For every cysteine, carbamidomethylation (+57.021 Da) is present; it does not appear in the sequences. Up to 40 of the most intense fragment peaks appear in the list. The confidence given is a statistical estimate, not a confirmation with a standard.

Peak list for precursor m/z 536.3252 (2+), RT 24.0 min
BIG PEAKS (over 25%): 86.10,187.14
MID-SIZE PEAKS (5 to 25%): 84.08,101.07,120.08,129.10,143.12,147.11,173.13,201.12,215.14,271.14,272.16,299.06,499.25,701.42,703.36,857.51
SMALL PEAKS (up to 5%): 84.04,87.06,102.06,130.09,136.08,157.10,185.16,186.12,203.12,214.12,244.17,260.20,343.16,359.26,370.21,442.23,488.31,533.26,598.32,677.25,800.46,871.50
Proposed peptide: TLGVNVEVLK, probability 99%
Mods: none; Error: +2.1 ppm; Cleavages seen: 7 of 9; Source protein: Alanine--glyoxylate aminotransferase 1 (COPRO5265_1352, B5Y5X4); Protein positions: 98-107; Residues whose order the peaks leave open: T1-L2, N5-V6
Peaks accounted for: 187.14 (a2+); 86.10 (Imm-L/I); 857.51 (y8+); 129.10 (y1-H2O+); 215.14 (b2+); 147.11 (y1+); 84.08 (Imm-K-NH3); 272.16 (b3+); 701.42 (y6+); 271.14 (internal GVN); 359.26 (y3+); 244.17 (a3+); 260.20 (y2+); 130.09 (y1-NH3+); 214.12 (internal VN); 102.06 (Imm-E); 488.31 (y4+); 343.16 (internal NVE); 186.12 (internal VN-CO); 84.04 (Imm-E-H2O); 87.06 (Imm-N); 157.10 (internal GV); 370.21 (internal GVNV); 442.23 (internal VNVE)

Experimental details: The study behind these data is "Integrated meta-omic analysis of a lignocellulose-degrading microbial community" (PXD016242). Conditions of this sample: organism: SEM1b microbial consortium (Ruminiclostridium thermocellum, Coprothermobacter proteolyticus, Methanothermobacter thermautotrophicus and others); material: cells from culture; medium: spruce cellulose medium; time: 13 h. Proteins were digested with trypsin. Recorded with HCD fragmentation (instrument: Q Exactive).